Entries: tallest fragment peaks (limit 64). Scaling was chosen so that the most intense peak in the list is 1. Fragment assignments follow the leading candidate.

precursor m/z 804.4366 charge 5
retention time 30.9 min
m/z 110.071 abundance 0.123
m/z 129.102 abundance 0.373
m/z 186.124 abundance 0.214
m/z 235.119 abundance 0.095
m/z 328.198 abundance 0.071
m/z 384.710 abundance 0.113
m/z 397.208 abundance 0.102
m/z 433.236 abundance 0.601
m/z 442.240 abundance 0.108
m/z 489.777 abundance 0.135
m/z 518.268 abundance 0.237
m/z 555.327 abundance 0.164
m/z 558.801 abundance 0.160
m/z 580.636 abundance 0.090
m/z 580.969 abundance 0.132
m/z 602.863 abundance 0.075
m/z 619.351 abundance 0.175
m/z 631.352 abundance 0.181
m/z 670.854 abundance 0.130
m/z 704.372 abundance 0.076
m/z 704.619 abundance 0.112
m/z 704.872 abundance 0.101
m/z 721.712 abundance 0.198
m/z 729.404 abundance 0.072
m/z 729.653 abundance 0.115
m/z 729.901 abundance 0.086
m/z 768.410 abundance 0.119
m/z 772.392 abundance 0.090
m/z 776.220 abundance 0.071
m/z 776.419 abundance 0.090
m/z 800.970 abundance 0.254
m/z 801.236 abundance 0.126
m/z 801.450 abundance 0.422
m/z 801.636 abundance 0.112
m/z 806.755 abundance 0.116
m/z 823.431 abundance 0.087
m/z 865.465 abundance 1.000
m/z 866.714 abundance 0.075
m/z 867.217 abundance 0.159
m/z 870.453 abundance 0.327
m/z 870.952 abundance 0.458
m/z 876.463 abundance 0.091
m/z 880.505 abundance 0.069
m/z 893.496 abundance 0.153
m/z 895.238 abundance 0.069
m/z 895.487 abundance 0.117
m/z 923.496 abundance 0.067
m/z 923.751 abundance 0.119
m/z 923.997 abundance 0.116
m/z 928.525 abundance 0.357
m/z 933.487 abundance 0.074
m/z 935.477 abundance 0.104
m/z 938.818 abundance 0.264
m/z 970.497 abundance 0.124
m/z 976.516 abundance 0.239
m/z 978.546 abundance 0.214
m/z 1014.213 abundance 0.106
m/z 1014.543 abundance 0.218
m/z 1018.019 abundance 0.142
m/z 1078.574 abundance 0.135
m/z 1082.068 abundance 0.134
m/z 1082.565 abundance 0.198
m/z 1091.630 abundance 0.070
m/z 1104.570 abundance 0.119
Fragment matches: 518.27 = y5 | 631.35 = y6 +L | 768.41 = y7 +H | 384.71 = y7++ | 865.47 = y8 +P | 433.24 = y8++ | 978.55 = y9 +L | 489.78 = y9++ | 1091.63 = y10 +I | 602.86 = y11++ +L | 800.97 = y15++ | 928.53 = y18++ +PSA | 619.35 = y18+++ | 893.50 = y26+++ | 328.20 = b4 | 442.24 = b5 +N | 555.33 = b6 +I | 1104.57 = b11 | 670.85 = b13++ +VH | 876.46 = b17++ | 1018.02 = b20++ +PGE | 1082.07 = b21++ +K | 721.71 = b21+++ | 806.76 = b24+++ +PSA | 938.82 = b28+++ | 976.52 = b29+++ +L | 1014.21 = b30+++ +I | 186.12 = internal-GK | 235.12 = internal-HP | 397.21 = internal-PIAD | 110.07 = Imm-H | 1014.54 = b30+++ isotope | 1082.57 = b21++ isotope
Peptide call: AAGKNIGYLTDVHPKDAPGEKPSAPIADLILPHLGANTR
Chance of being right: 90%
Formula: C179H289N51O54
Calculated monoisotopic mass: 4017.1436 Da
Mass error: +0.8 ppm
Matched intensity: 60%
Backbone bonds with an ion: 16 of 38
Protein: D-3-phosphoglycerate dehydrogenase (Amuc_0705, B2UQ07)

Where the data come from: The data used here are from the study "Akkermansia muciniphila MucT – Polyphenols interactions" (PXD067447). The sample was prepared from Akkermansia muciniphila ATCC BAA-835. Experimental condition: strain: MucT (ATCC BAA-835); material: cells; medium: basal medium; treatment: vehicle control; time: 21 h. Digestion enzyme: trypsin. Precursors were fragmented using HCD; instrument: Orbitrap Exploris 480.